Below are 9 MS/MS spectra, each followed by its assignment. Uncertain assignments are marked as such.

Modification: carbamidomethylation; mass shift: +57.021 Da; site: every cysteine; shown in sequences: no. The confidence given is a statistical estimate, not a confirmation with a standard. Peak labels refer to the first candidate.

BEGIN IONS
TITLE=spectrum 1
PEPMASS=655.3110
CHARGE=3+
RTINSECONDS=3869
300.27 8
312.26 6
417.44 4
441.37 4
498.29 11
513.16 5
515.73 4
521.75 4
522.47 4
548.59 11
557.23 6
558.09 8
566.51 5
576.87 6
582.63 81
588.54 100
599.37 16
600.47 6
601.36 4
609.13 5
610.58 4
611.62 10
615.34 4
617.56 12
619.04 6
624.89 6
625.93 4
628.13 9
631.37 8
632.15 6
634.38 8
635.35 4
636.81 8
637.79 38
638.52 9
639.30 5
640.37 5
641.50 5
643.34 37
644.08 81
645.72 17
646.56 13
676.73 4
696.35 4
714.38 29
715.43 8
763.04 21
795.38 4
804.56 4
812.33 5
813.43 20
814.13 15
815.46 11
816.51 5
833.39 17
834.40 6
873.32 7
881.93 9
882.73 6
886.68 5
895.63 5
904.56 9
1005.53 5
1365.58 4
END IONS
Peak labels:
833.39 → y7
417.44 → y7^2
904.56 → y8 +A
1005.53 → y9 +T
576.87 → y10^2 +F
763.04 → y14^2
813.43 → y15^2 +T
881.93 → y16^2 +H
588.54 → y16^3
617.56 → y17^3 +S
812.33 → b8
566.51 → b11^2 +FTA
300.27 → y2-18
795.38 → b8-17
834.40 → y7+i
Putative peptide: NSHTGDVTFTALDTGEHR[+6.0201]
Chance of being right: 90%
Modified residues: a heavy SILAC label on R18

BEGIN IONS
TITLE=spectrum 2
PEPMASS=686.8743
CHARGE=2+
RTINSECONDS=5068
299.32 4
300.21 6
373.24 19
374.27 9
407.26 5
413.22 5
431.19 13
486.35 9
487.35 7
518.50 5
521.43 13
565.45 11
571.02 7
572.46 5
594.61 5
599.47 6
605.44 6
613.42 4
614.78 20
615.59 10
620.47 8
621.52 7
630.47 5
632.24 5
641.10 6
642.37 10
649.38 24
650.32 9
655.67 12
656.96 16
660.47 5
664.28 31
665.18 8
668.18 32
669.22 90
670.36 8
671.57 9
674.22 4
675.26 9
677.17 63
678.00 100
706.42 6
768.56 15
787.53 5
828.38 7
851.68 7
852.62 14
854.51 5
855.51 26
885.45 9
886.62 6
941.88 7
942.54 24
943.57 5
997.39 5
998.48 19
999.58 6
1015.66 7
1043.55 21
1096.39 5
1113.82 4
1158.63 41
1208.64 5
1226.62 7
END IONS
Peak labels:
768.56 → y6
855.51 → y7 +S
942.54 → y8 +S
1043.55 → y9 +T
1158.63 → y10 +D
630.47 → y11^2 +T
431.19 → b4
828.38 → b8-18
678.00 → p-18^2
Putative peptide: ITDTSSLQNFIK[+6.0201]
Chance of being right: 99%
Modified residues: a heavy SILAC label on K12

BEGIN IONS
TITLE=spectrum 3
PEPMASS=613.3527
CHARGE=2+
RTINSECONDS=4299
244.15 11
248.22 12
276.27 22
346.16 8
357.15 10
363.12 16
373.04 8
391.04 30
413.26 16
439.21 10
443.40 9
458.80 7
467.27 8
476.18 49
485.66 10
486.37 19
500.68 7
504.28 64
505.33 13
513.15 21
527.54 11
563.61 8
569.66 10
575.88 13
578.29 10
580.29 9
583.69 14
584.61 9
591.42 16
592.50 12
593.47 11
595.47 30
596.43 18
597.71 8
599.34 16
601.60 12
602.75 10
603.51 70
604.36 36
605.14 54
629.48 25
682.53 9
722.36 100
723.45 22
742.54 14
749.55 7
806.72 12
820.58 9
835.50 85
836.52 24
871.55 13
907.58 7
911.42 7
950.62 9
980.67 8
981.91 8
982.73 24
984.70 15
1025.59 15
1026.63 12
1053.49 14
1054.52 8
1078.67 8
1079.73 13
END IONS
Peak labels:
722.36 → y6
835.50 → y7 +I
982.73 → y8 +F
1053.49 → y9 +A
527.54 → y9^2
244.15 → b3 +TAA
391.04 → b4 +F
504.28 → b5 +I
373.04 → b4-18
599.34 → b6-18
363.12 → a4 or y3-18
505.33 → b5+i
723.45 → y6+i
836.52 → y7+i
1054.52 → y9+i
Putative peptide: TAAFILPMVEK[+6.0201]
Chance of being right: 55%

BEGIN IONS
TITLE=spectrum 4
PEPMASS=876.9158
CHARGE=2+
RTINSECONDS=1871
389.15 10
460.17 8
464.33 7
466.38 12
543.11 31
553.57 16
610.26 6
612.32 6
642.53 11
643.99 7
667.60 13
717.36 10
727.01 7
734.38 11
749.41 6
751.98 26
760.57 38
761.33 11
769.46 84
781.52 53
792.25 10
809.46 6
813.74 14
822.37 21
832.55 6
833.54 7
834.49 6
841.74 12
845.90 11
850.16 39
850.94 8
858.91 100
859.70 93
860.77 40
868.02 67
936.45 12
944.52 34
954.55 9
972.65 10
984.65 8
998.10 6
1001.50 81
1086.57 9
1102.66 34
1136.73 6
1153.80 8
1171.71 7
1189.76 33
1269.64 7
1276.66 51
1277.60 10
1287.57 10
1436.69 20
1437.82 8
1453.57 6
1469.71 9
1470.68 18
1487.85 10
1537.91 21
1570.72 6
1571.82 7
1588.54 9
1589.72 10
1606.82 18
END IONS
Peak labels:
466.38 → y4
553.57 → y5 +S
667.60 → y6 +N
781.52 → y7 +N
944.52 → y8 +Y
1001.50 → y9 +G
1102.66 → y10 +T
1189.76 → y11 +S
1276.66 → y12 +S
1436.69 → y13 +C
1537.91 → y14 +T
769.46 → y14^2
833.54 → y15^2 +Q
809.46 → b8
972.65 → b9 +Y
1086.57 → b10 +N
1287.57 → b12 +NS
1487.85 → b14 +SI
984.65 → y9-17
1171.71 → y11-18
760.57 → y14-18^2
460.17 → b4-17
734.38 → b7-18
792.25 → b8-17
954.55 → b9-18
1269.64 → b12-18
1469.71 → b14-18
1470.68 → b14-17
868.02 → p-18^2
1277.60 → y12+i
1437.82 → y13+i
Putative peptide: SQTCSSTGYNNSSILK[+6.0201]
Chance of being right: 99%
Modified residues: a heavy SILAC label on K16

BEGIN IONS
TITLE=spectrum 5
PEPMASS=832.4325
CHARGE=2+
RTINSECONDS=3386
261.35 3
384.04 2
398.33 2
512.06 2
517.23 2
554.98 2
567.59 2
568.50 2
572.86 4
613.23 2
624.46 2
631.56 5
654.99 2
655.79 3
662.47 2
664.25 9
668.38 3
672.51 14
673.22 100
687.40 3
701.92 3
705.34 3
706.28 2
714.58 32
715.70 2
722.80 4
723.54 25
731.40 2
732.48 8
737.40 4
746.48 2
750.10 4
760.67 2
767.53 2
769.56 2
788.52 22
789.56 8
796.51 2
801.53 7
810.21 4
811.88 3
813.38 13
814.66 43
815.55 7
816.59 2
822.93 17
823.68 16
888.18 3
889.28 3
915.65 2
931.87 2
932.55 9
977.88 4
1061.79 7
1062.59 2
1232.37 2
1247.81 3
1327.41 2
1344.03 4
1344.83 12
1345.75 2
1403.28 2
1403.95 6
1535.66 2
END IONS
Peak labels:
631.56 → y5
1061.79 → y9
1247.81 → y10 +W
1344.83 → y11 +P
673.22 → y11^2
723.54 → y12^2 +T
915.65 → y8-17
664.25 → y11-18^2
750.10 → y13-18^2
813.38 → b7-18
932.55 → b8 or y8
823.68 → p-18^2
1345.75 → y11+i
Putative peptide: FATPWEVTTNLHNK[+6.0201]
Chance of being right: 99%
Modified residues: a heavy SILAC label on K14

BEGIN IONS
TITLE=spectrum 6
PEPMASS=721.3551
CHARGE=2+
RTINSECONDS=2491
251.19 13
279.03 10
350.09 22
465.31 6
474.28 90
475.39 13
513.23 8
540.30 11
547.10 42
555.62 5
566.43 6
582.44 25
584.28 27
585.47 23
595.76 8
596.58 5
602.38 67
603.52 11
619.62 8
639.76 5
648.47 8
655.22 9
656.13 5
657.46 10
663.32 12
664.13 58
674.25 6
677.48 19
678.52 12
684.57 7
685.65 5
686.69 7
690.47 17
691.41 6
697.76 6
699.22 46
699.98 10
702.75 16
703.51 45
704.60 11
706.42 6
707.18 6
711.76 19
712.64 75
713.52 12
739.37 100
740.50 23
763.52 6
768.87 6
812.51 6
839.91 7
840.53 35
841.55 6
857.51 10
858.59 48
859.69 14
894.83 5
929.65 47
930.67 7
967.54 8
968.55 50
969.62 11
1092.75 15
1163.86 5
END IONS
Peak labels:
858.59 → y7
929.65 → y8 +A
465.31 → y8^2
1092.75 → y9 +Y
547.10 → y9^2
1163.86 → y10 +A
582.44 → y10^2
664.13 → y11^2 +Y
279.03 → b2 +DY
350.09 → b3 +A
513.23 → b4 +Y
584.28 → b5 +A
566.43 → b5-18
251.19 → a2
712.64 → p-18^2
859.69 → y7+i
930.67 → y8+i
Putative peptide: DYAYALHQPMAR[+6.0201]
Chance of being right: 99%
Modified residues: a heavy SILAC label on R12

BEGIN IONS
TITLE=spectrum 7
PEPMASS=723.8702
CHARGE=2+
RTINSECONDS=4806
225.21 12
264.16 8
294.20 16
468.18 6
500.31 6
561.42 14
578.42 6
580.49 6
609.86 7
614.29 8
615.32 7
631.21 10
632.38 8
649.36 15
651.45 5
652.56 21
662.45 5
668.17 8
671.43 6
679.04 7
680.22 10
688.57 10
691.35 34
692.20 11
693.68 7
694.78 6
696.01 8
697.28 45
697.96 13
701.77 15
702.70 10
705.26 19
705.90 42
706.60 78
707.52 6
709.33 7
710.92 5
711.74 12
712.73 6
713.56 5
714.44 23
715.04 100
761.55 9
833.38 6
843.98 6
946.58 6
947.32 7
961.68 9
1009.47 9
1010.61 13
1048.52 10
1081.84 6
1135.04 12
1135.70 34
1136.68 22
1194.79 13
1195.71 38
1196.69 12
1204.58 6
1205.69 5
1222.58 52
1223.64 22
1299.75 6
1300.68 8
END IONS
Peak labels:
500.31 → y4
614.29 → y5 +N
761.55 → y6 +F
961.68 → y8 +SI
1048.52 → y9 +S
1135.70 → y10 +S
1222.58 → y11 +S
225.21 → b2 +SH
833.38 → b8
947.32 → b9 +N
1204.58 → y11-18
294.20 → b3-18
468.18 → b5-18
715.04 → p-18^2
1136.68 → y10+i
1223.64 → y11+i
Putative peptide: SHSSSSIFNSFLK[+6.0201]
Chance of being right: 99%
Modified residues: a heavy SILAC label on K13

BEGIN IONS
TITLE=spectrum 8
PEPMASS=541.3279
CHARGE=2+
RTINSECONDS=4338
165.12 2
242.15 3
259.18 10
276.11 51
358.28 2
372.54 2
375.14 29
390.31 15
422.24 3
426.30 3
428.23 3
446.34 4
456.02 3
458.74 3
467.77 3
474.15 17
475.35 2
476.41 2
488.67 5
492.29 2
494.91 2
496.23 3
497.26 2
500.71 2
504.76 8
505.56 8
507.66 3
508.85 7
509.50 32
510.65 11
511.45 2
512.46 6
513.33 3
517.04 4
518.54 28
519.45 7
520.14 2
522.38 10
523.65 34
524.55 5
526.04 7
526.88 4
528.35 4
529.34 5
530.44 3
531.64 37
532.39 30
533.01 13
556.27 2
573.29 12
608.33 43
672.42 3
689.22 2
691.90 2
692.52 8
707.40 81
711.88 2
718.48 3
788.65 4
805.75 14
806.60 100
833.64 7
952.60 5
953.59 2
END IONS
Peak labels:
509.50 → y4
608.33 → y5 +V
707.40 → y6 +V
806.60 → y7 +V
467.77 → y8^2 +Q
276.11 → b2 +FQ
375.14 → b3 +V
474.15 → b4 +V
573.29 → b5 +V
492.29 → y4-17
259.18 → b2-17
358.28 → b3-17
556.27 → b5-17
475.35 → b4+i
510.65 → y4+i
Putative peptide: FQVVVLNTR[+6.0201]
Chance of being right: 99%
Modified residues: a heavy SILAC label on R9

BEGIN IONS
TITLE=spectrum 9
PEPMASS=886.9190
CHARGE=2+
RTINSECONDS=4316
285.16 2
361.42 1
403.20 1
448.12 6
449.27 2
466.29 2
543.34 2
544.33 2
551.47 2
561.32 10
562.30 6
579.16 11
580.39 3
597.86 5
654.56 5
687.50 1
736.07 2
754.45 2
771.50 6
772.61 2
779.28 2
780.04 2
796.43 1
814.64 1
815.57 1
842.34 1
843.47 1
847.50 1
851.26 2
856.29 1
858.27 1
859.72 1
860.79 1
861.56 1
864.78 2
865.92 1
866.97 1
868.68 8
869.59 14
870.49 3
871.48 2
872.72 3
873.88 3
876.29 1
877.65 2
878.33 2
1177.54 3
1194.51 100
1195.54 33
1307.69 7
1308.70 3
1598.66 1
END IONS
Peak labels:
754.45 → y6
869.59 → y7 +D
1194.51 → y10 +PNN
597.86 → y10^2
1307.69 → y11 +I
654.56 → y11^2
779.28 → y13^2 +SY
466.29 → b4
579.16 → b5 +I
1177.54 → y10-17
448.12 → b4-18
561.32 → b5-18
870.49 → y7+i
1195.54 → y10+i
1308.70 → y11+i
Putative peptide: NTSYIPNNDNCLSVR[+6.0201]
Chance of being right: 90%
Modified residues: a heavy SILAC label on R15

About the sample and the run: The sample analysed here came from Saccharomyces cerevisiae. The study seeks yeast proteins whose older copies are preferentially retained by mother cells at division, which may contribute to replicative aging. Virgin G1 cells were grown through one synchronized cycle while newly synthesized proteins were labelled with stable-isotope amino acids; mother and daughter cells were then separated and their proteomes analysed in three datasets, each fractionated. Proteolysis: trypsin. Spectra were acquired on LTQ Orbitrap. Expect fragment mass errors of up to 0.5 m/z.